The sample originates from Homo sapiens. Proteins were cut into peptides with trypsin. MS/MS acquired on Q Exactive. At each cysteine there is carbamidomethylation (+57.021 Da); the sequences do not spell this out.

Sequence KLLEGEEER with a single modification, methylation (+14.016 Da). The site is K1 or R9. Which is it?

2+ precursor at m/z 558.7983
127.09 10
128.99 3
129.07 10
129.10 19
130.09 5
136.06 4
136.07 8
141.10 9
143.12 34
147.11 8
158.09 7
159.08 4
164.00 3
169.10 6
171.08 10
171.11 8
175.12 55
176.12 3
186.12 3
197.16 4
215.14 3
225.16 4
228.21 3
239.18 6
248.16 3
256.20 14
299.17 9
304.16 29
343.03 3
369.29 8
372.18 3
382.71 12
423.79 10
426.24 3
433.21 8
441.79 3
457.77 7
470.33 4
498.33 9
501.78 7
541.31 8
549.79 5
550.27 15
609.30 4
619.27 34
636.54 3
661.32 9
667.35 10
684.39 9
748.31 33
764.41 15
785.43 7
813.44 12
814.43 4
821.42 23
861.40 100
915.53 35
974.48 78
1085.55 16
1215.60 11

The site is K1, that is, K(+14.02)LLEGEEER. Modification at K1 explains y1 at 175.12, y7 at 861.40 and y8 at 974.48; modification at R9 does not.

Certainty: 0.90
Matched peaks: 158.09 [y1-NH3] | 175.12 [y1] | 228.21 [a2] | 239.18 [b2-NH3] | 256.20 [b2] | 304.16 [y2] | 369.29 [b3] | 433.21 [y3] | 470.33 [a4] | 498.33 [b4] | 549.79 [parent-H2O++] | 619.27 [y5] | 684.39 [b6] | 748.31 [y6] | 813.44 [b7] | 861.40 [y7] | 974.48 [y8]